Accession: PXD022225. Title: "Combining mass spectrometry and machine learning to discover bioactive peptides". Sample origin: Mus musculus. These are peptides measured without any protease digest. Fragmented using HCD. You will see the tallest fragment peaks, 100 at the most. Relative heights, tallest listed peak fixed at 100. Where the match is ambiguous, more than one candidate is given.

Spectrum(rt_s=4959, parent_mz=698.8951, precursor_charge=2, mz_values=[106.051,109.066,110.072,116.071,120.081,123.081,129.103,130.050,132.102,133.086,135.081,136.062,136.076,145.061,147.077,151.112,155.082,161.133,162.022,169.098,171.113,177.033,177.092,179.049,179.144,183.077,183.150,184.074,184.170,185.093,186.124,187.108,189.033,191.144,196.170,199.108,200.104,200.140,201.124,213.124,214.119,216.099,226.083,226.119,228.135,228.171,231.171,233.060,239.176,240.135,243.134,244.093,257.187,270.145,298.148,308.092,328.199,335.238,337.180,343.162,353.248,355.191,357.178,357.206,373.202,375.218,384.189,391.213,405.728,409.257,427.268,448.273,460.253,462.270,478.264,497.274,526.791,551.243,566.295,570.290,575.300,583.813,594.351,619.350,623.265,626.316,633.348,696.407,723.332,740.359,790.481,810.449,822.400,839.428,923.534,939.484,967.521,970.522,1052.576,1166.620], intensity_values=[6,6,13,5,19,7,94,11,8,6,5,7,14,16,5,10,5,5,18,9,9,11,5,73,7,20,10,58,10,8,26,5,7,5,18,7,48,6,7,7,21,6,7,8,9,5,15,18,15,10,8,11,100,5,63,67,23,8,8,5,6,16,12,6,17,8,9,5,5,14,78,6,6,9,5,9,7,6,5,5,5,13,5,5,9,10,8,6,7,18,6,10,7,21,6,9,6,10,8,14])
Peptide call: AQKVPTANLENVL (confident)
Share of listed intensity explained: 25% | Cleavages seen: 9 of 12
Explained peaks: b4 at 427.268 | b2 at 200.104 | b3 at 328.199 | b2-NH3 at 183.077 | y2 at 231.171 | b4-H2O at 409.257 | b11 at 1166.620 | b11²⁺ at 583.813 | int NLE at 357.178 | int PTANLE at 626.316 | y9 at 970.522 | b8 at 810.449 | int PTANL at 497.274 | int PTAN at 384.189 | b9²⁺ at 462.270 | y1 at 132.102 | b10 at 1052.576 | b12²⁺ at 633.348 | b10²⁺ at 526.791 | b9 at 923.534 | b7 at 696.407 | b8²⁺ at 405.728 | int PTA at 270.145 | int ENV at 343.162 | b11-NH3²⁺ at 575.300